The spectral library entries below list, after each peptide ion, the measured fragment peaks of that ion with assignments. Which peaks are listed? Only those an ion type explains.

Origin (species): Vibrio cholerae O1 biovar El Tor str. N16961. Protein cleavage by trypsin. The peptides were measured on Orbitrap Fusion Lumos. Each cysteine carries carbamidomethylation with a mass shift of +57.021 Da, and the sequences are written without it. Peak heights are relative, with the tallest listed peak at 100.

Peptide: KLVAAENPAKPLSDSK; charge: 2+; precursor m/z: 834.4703
101.107	6	a1
129.103	51	y1-18
216.134	9	y2-18
234.144	29	y2
297.190	19	internal PAK
323.244	16	b3-18
341.253	16	b3
412.291	13	b4
413.204	19	internal PLSD
436.205	28	y4
483.332	12	b5
612.369	23	b6
628.329	14	y6-18
646.342	100	y6
709.386	14	b7-17
713.881	22	y14^2+
726.416	27	b7
770.424	11	y15^2+
823.461	8	b8
825.962	18	precursor-17^2+
894.497	14	b9
942.523	67	y9
1022.593	28	b10
1056.560	28	y10
1185.605	11	y11
1256.639	27	y12
1327.677	24	y13
1426.753	14	y14
Match confidence: very strong

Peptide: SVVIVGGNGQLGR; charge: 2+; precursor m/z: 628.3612
101.071	12	imm(Q)
159.113	22	a2
175.119	38	y1
187.108	51	b2
268.166	7	b3-18
286.176	53	b3
399.263	16	b4
701.370	19	y7
758.390	100	y8
857.460	69	y9
1069.605	16	y11
Match confidence: very strong

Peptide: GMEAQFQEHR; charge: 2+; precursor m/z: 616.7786
101.071	11	imm(Q)
102.055	20	imm(E)
110.072	100	imm(H)
158.092	14	y1-17
161.075	35	a2
175.119	65	y1
189.069	34	b2
312.180	33	y2
318.112	33	b3
405.177	17	internal FQE
569.284	28	y4
716.354	70	y5
844.407	43	y6
915.450	50	y7
1044.489	39	y8
Match confidence: very strong

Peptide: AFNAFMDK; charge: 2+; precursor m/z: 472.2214
120.081	100	imm(F)
129.103	39	y1-18
130.087	19	y1-17
147.113	28	y1
191.118	59	a2
219.113	18	b2
262.143	14	y2
333.154	17	b3
393.178	14	y3
540.250	12	y4
611.289	17	y5
708.305	9	y6-17
725.331	36	y6
Match confidence: very strong

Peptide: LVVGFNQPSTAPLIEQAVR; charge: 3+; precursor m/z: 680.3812
101.071	8	imm(Q)
120.081	16	imm(F)
175.119	17	y1
183.149	21	internal PL-28
185.165	36	a2
199.181	15	internal LI-28
211.144	18	internal PL
213.160	33	b2
215.139	9	internal IE-28
227.176	12	internal LI
240.097	8	internal EQ-18
243.108	8	internal NQ
243.134	5	internal IE
258.108	13	internal EQ
274.187	6	y2
463.278	22	y8^2+
473.283	17	y4
602.326	34	y5
715.411	43	y6
741.395	7	b7-17
758.421	18	b7
828.497	19	y7
925.548	100	y8
996.581	10	y9
1097.628	11	y10
1114.598	8	b11
1184.666	6	y11
1281.719	15	y12
Match confidence: very strong